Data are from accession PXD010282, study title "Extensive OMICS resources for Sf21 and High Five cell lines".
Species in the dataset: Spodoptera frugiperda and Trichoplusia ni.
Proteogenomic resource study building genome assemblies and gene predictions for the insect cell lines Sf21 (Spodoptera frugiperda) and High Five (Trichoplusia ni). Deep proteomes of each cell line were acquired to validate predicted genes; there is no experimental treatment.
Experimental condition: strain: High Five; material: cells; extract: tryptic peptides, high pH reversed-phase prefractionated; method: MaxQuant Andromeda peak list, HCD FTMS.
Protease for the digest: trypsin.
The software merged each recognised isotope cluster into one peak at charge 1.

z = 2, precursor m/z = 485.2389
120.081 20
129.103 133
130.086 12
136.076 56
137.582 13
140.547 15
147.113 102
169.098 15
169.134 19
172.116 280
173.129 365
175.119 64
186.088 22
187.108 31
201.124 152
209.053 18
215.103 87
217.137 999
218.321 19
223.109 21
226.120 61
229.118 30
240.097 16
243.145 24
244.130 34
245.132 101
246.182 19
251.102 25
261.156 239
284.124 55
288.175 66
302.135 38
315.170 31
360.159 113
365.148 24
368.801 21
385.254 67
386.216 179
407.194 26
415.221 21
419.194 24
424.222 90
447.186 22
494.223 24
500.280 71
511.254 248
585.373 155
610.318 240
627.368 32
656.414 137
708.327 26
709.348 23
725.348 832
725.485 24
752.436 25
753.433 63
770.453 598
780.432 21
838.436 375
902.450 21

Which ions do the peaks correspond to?
ion	m/z
y1	147.113
y2	261.156
y3	424.222
y4	511.254
y5	610.318
y6	725.348
y7	838.436
b2	245.132
b3	360.159
y1-H2O	129.103
y1-NH3	130.086
y2-H2O	243.145
y2-NH3	244.130
y3-NH3	407.194
y4-NH3	494.223
y6-NH3	708.327
a2	217.137
int(VS-H2O)	169.098
int(VS)	187.108
int(LD-CO)	201.124
int(DV)	215.103
int(SY-CO)	223.109
int(LD)	229.118
int(SY)	251.102
int(DVS-H2O)	284.124
int(DVS)	302.135
int(SYN)	365.148
int(LDVS)	415.221
imm(Y)	136.076

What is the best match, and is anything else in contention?
- MLDVSYNK | 99%

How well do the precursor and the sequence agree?
A theoretical m/z of 485.2391 puts the error at -0.5 ppm.

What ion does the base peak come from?
The ion a2 accounts for m/z 217.137: the first 2 residues (ML), charge 1+, minus CO.

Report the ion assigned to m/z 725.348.
That peak, m/z 725.348, is y6: the last 6 residues (DVSYNK), charge 1+.